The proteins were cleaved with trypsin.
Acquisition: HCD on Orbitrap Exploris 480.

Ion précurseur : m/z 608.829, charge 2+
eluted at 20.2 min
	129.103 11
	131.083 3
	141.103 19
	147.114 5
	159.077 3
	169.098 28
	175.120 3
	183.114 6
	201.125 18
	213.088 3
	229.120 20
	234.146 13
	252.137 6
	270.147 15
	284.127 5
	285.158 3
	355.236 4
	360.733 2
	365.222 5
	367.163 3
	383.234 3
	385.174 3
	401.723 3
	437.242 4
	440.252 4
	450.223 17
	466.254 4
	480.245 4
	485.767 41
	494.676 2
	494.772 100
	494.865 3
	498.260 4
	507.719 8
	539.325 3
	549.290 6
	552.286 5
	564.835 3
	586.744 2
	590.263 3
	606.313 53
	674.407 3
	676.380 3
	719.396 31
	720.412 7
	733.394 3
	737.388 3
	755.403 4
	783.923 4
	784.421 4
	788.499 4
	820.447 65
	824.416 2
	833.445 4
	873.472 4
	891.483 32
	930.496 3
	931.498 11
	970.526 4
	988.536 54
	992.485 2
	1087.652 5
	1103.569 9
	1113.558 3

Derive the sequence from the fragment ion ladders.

The precursor appears at m/z 608.829 with charge 2+; its neutral mass is 1215.643 Da.

y ions read from the C-terminal end; the starting point is water plus a proton (19.018):
y1 147.114: +128.096 = K
y2 234.146: +87.032 = S
y4 450.223: +216.077 = a gap that fits C + L/I, or D + T, or E + S (order open)
y5 549.290: +99.067 = V
y6 606.313: +57.023 = G
y7 719.396: +113.083 = L/I
y8 820.447: +101.051 = T
y9 891.483: +71.036 = A
y10 988.536: +97.053 = P
y11 1103.569: +115.033 = D
Gap from the last y ion to MH+: 113.08 = L/I

Reading the b ions from the N-terminus, with a proton (1.007) as the start:
b2 229.120: +228.113 = a gap that fits D + L/I, or E + V, or M + P (order open)
b 498.260: +269.140 = residues left unassigned

Putting the steps together: LDPATLGV<gap 216.077>SK. This is not a full sequence. L stands for leucine or isoleucine, which have the same mass.

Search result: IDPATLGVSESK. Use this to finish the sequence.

SE accounts for the 216.077 gap (calc. 216.075).
The whole peptide comes to 1215.635 Da, against 1215.643 measured.

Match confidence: 0.99
Peak labels: 147.114 = y1, 234.146 = y2, 450.223 = y4, 549.290 = y5, 606.313 = y6, 719.396 = y7, 820.447 = y8, 891.483 = y9, 988.536 = y10, 494.772 = y10++, 1103.569 = y11, 552.286 = y11++, 229.120 = b2, 498.260 = b5, 129.103 = y1-H2O, 401.723 = y8-H2O++, 873.472 = y9-H2O, 437.242 = y9-H2O++, 970.526 = y10-H2O, 485.767 = y10-H2O++, 480.245 = b5-H2O, 201.125 = a2, 141.103 = internal PA-CO, 169.098 = internal PA, 213.088 = internal DP, 252.137 = internal PAT-H2O, 270.147 = internal PAT, 284.127 = internal DPA, 383.234 = internal PATL, 385.174 = internal DPAT, 440.252 = internal PATLG, 539.325 = internal PATLGV